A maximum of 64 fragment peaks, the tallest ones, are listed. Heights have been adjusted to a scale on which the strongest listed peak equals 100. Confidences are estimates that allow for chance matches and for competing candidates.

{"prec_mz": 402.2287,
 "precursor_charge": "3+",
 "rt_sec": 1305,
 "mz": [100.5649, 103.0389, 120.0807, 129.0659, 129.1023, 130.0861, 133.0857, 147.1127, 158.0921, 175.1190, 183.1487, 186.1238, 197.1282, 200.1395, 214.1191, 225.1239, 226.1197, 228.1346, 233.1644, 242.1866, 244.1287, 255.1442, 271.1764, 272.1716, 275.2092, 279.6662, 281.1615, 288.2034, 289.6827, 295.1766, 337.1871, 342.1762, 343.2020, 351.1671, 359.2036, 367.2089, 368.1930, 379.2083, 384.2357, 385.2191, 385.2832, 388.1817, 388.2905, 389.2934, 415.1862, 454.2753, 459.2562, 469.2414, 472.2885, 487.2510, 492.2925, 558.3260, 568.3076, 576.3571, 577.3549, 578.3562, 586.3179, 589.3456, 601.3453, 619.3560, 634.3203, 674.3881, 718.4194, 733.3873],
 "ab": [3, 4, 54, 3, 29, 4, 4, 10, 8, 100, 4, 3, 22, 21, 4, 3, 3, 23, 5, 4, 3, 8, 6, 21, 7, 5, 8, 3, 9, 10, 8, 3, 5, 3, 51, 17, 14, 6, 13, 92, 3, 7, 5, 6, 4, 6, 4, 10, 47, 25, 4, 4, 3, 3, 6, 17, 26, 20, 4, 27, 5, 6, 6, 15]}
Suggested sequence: GSDKVVFLSPR, probability 99%
Mods: none
Calculated mass: 1203.6612 Da
Precursor error: +2.6 ppm
Explained intensity: 53%
Bond coverage: 7 of 10
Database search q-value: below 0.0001
Source protein: Glycosyl transferase group 1 (Amuc_2082, B2UPC0)
Protein positions: 167-177
Precursor neutral mass: 1203.664 Da
Peak identities: imm(F) = 120.0807, y1-NH3 = 158.0921, y1 = 175.1190, y4-NH3++ = 228.1346, b5++ = 244.1287, y2-NH3 = 255.1442, y2 = 272.1716, y3-NH3 = 342.1762, y3 = 359.2036, b4 = 388.1817, y4-H2O = 454.2753, a5 = 459.2562, b5-H2O = 469.2414, y4 = 472.2885, b5 = 487.2510, a6 = 558.3260, b6-H2O = 568.3076, b6 = 586.3179, y5-H2O = 601.3453, y5 = 619.3560, y6 = 718.4194, b7 = 733.3873

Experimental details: Material from Akkermansia muciniphila ATCC BAA-835 was analysed. Sample conditions: strain: MucT (ATCC BAA-835); material: cells; medium: basal medium; treatment: vehicle control; time: 21 h. Peptides were produced with trypsin as the protease. MS2 spectra: HCD, acquired on Orbitrap Exploris 480.